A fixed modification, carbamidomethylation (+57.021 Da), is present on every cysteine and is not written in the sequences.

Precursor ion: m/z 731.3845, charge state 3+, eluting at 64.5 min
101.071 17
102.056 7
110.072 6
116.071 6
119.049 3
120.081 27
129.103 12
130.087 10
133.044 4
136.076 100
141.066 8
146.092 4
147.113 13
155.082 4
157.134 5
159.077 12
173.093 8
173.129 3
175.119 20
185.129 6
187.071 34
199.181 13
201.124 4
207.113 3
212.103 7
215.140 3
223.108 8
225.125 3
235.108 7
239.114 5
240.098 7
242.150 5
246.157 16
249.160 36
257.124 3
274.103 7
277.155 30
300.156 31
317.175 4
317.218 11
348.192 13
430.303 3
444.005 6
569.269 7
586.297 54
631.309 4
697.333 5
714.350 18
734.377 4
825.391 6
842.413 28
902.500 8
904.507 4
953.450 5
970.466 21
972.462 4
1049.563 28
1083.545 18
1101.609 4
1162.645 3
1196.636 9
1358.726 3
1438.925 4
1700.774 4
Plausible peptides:
- LYALSADVYLLQQQPNEAR	0.99
Chemical formula: C98H154N26O31 | Calculated mass: 2191.1273 Da | Matched intensity: 62% | Cleavages seen: 11 of 18 | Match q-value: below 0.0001 | Precursor neutral mass: 2191.132 Da
Fragment ions: Y immonium 136.076; y_5 586.297; a_2 249.160; b_2 277.155; y_7 842.413; y_8 970.466; y_1 175.119; y_9 1083.545; y_6 714.350; Q immonium 101.071; y_2 246.157; b_3 348.192; int. SA 159.077; y_10 1196.636; int. SA-H2O 141.066; E immonium 102.056; int. PN 212.103; y_5-NH3 569.269; int. YA 235.108; int. SAD 274.103; y_7-NH3 825.391; int. AL 185.129; y_8-NH3 953.450; y_6-NH3 697.333; int. AL-CO 157.134; int. LQ 242.150; b_7 734.377; int. LS 201.124; int. YA-CO 207.113; int. LS-CO 173.129; int. QQ 257.124
Likely co-fragmented peptide: GELIFDATNAIGIK/2 at m/z 731.41, with y_1 147.113; b_2 187.071; b_3 300.156; y_3 317.218; y_4 430.303; y_9 902.500; y_10 1049.563; y_11 1162.645

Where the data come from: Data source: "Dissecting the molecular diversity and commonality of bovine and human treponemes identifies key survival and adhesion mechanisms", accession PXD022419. Peptides were generated by digestion with trypsin. Analysis was carried out on Q Exactive.